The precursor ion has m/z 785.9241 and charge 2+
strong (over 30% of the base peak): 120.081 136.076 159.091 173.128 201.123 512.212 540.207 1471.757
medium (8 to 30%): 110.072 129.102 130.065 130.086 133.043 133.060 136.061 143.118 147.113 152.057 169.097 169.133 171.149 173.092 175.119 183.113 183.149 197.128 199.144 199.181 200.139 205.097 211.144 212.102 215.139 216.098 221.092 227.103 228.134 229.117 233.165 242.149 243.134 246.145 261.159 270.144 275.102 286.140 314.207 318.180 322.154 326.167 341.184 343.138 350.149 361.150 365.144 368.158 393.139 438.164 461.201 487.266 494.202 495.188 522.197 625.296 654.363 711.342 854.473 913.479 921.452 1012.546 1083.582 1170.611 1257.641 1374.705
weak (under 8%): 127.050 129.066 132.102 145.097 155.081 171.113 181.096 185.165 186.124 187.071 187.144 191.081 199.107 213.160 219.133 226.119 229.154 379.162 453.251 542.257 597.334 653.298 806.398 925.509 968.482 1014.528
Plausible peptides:
#1 SLLSSASATVGHGLTAV (near certain, 99%)
Mass error: -1.6 ppm
Matched intensity: 20%
Protein: Protein Noxp20 (Fam114a1, Q9D281)
Order not shown by the fragments: S1-L2, T9-G11, H12-V17
Fragment matches: 110.072 immonium H, 171.113 y2-H2O+, 173.128 a2+, 183.113 b2-H2O+, 201.123 b2+, 314.207 b3+, 597.334 y6+, 854.473 y9+, 925.509 y10+, 1012.546 y11+, 1083.582 y12+, 1170.611 y13+, 1257.641 y14+

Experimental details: Taxonomy: Mus musculus. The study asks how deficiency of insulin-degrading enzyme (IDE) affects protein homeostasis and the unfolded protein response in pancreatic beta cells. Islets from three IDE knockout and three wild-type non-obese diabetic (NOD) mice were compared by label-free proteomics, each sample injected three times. Protease for the digest: trypsin. The instrument used was timsTOF. The software merged each recognised isotope cluster into one peak at charge 1.